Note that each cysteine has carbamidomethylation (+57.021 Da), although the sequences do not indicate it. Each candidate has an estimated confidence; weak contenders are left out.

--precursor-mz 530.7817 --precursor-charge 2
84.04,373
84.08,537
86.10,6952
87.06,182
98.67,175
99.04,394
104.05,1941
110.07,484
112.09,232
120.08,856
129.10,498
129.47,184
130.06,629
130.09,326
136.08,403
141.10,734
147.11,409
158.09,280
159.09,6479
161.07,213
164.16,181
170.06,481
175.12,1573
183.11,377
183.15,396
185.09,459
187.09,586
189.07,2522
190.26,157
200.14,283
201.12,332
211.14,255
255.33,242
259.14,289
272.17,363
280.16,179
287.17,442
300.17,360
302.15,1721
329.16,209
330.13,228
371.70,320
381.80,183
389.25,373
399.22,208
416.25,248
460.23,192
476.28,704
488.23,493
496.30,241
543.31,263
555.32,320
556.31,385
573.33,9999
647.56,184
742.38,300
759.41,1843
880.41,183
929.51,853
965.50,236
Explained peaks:
175.12	y(1)+ +R
389.25	y(3)+ +LT
476.28	y(4)+ +S
573.33	y(5)+ +P
287.17	y(5)++
759.41	y(6)+ +W
929.51	y(8)+ +GL
189.07	b(2)+ +MG
302.15	b(3)+ +L
488.23	b(4)+ +W
158.09	y(1)-NH3+
259.14	y(2)-NH3+
555.32	y(5)-H2O+
556.31	y(5)-NH3+
742.38	y(6)-NH3+
371.70	y(6)-NH3++
161.07	a(2)+
460.23	a(4)+
183.11	int(SL-H2O)
185.09	int(PS)
201.12	int(SL)
272.17	int(LW-CO)
300.17	int(LW)
399.22	int(PSLT)
86.10	immonium L/I
104.05	immonium M
112.09	immonium R-NH3
159.09	immonium W
Match: MGLWPSLTR
Match probability: 99%
Formula: C48H77N13O12S; Precursor mass error: -4.4 ppm; Intensity explained: 79%; Backbone bonds with an ion: 7 of 8; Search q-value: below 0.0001; Neutral mass: 1059.549 Da; Residues whose order the peaks leave open: L7-T8

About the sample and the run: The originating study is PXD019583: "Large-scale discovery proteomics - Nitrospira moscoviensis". This one is from Nitrospira moscoviensis. Sample conditions: run type: fraction series; strain: M-1; genome: NZ_CP011801.1; material: cells; medium: NOB mineral salts medium with nitrite; setting: membrane bioreactor, steady state; extract: soluble protein fraction, high pH reversed-phase fractionated; fraction: high pH fraction 8. Protease: trypsin. Acquired on Q Exactive.